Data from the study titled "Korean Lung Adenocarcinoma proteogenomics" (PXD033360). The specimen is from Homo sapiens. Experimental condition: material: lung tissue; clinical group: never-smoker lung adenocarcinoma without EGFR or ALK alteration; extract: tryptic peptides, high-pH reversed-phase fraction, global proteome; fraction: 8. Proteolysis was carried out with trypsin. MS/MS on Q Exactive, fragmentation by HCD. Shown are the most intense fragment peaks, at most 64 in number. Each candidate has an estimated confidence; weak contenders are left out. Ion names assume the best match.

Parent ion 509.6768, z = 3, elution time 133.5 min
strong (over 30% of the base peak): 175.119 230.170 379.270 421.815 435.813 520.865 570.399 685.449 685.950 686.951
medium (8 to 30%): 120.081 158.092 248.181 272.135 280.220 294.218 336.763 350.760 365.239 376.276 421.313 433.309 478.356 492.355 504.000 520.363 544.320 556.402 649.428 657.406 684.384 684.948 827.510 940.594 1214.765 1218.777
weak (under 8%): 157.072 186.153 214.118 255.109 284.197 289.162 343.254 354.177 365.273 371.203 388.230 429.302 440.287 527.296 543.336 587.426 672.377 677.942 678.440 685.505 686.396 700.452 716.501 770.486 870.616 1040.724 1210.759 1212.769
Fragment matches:
ion	m/z
y1+ +R	175.119
y2+ +N	289.162
y3+ +V	388.230
y5+ +GV	544.320
y6+ +I	657.406
y7+ +I	770.486
y8+ +G	827.510
y9+ +L	940.594
b1+ +(+229.16)-K(+229.16)	587.426
b1++	294.218
b2++ +L	350.760
b3++ +G	379.270
b4+ +I	870.616
b4++	435.813
b5++ +I	492.355
b6+ +G	1040.724
b6++	520.865
b7++ +V	570.399
y1-NH3+	158.092
y2-NH3+	272.135
y3-NH3+	371.203
y5-NH3+	527.296
precursor-NH3+++	504.000
internal VN	214.118
internal LGI	284.197
tag ion	230.170
Leading candidate: (+229.16)-K(+229.16)LGIIGVVNR, 99%
Calculated monoisotopic mass: 1526.0074 Da | Explained intensity: 55% | Backbone bonds with an ion: 9 of 9 | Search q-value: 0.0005 | Observed mass: 1526.009 Da | Termini: one end was not made by the enzyme | Residues the ladder does not order: none